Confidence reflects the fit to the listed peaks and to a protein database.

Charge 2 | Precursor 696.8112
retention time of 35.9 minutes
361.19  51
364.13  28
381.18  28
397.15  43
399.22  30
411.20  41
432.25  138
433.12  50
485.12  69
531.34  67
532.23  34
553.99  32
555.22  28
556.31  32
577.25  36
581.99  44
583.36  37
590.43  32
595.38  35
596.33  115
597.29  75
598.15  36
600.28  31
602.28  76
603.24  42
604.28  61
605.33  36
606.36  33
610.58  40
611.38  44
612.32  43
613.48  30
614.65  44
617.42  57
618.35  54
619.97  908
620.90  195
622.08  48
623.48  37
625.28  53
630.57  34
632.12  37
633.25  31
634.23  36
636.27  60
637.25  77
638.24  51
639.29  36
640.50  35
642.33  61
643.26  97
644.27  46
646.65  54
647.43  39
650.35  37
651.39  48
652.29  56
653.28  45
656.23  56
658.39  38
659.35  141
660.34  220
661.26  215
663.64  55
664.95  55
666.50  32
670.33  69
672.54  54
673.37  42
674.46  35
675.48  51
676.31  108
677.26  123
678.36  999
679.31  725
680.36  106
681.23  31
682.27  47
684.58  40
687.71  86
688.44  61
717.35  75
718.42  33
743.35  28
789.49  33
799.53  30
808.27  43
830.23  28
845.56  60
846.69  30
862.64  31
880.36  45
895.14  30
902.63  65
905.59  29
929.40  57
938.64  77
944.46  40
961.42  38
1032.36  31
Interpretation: DGNGM[+15.9949]NAWVAWR [80%]
Assigned peaks:
* 361.19 = y(2)
* 432.25 = y(3)
* 433.12 = y(3) isotope
* 531.34 = y(4)
* 659.35 = b(7)-NH3
* 676.31 = b(7)
* 687.71 = p-H2O²⁺
* 717.35 = y(5)
* 718.42 = y(5) isotope
* 961.42 = b(9)

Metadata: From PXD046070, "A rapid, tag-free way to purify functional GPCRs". Species: Chlorocebus aethiops. Sample details: material: affinity-purified beta2 adrenergic receptor fractions, gel band; treatment: Galpha C-terminal peptide affinity purification; fraction: upper gel band (75 kDa, fractions 6-8). The digesting enzyme was trypsin. Data were collected with CID fragmentation on Orbitrap Fusion. MS2 resolution: low (0.5 m/z tolerance).